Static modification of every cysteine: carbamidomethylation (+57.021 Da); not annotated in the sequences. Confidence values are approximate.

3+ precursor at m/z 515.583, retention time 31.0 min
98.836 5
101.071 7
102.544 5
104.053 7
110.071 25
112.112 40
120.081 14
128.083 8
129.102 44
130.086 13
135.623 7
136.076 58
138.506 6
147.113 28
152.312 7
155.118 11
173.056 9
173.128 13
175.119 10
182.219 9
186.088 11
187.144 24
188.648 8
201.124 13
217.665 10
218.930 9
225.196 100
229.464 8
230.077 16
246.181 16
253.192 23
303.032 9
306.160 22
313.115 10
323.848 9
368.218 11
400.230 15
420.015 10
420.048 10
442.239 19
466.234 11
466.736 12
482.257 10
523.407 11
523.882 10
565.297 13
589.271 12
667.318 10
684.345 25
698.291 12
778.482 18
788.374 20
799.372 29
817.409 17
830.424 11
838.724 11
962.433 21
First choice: (+26.02)-LIDGGTYDNQGTHK (prob. 0.85)
Explained intensity: 56%
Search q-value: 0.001
Neutral mass: 1543.727 Da
Order not fixed by the main ion series: L1-I2, N9-Q10, G11-H13
Identified fragments: 225.196: a2 | 136.076: immonium Y | 129.102: y1-H2O | 112.112: a1 | 799.372: y7 | 147.113: y1 | 110.071: immonium H | 684.345: y6 | 253.192: b2 | 962.433: y8 | 442.239: y4 | 230.077: int. DN | 565.297: b6-H2O | 130.086: y1-NH3 | 589.271: y11++ | 186.088: int. QG | 368.218: b3 | 482.257: b5 | 667.318: y6-NH3 | 173.056: int. DG | 101.071: immonium Q

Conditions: The sample is from Prevotella intermedia ATCC 25611 = DSM 20706. Conditions of this sample: strain: ATCC 25611. The proteins underwent trypsin digestion. The experiment used Orbitrap Fusion Lumos as its mass spectrometer.